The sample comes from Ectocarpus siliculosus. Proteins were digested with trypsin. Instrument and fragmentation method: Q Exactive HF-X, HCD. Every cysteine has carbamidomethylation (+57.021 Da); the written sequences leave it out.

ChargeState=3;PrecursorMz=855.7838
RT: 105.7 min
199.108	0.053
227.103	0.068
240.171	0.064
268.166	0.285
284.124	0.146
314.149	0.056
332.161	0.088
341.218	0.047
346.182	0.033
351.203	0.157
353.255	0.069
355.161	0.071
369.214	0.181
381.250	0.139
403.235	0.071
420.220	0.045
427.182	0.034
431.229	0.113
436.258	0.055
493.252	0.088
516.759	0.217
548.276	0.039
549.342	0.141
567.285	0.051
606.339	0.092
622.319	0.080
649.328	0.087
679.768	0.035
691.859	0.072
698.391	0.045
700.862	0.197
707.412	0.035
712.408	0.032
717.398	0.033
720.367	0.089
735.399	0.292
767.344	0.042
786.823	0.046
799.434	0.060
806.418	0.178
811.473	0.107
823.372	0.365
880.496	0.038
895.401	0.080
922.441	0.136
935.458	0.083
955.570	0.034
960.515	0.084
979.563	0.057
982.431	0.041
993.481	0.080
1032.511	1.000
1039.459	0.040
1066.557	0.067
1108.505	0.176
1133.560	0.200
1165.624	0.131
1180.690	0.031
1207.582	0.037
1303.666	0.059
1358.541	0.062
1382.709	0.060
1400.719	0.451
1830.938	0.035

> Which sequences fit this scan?
- DAPAPGLIPSFVPGLTPEAEIFNGR (99%)

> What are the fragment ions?
346.182 is y_3; 493.252 is y_4; 606.339 is y_5; 806.418 is y_7; 935.458 is y_8; 1032.511 is y_9; 516.759 is y_9++; 1133.560 is y_10; 567.285 is y_10++; 1303.666 is y_12; 1400.719 is y_13; 700.862 is y_13++; 284.124 is b_3; 355.161 is b_4; 622.319 is b_7; 735.399 is b_8; 1066.557 is b_11; 1165.624 is b_12; 1382.709 is y_13-H2O; 691.859 is y_13-H2O++; 717.398 is b_8-H2O; 707.412 is a_8; 199.108 is TP internal; 227.103 is PE internal; 268.166 is PGL internal; 314.149 is PSF-H2O internal; 332.161 is PSF internal; 369.214 is PGLT internal; 381.250 is PGLI internal; 427.182 is PEAE internal; 431.229 is PSFV internal; 436.258 is PAPGL internal; 549.342 is PAPGLI internal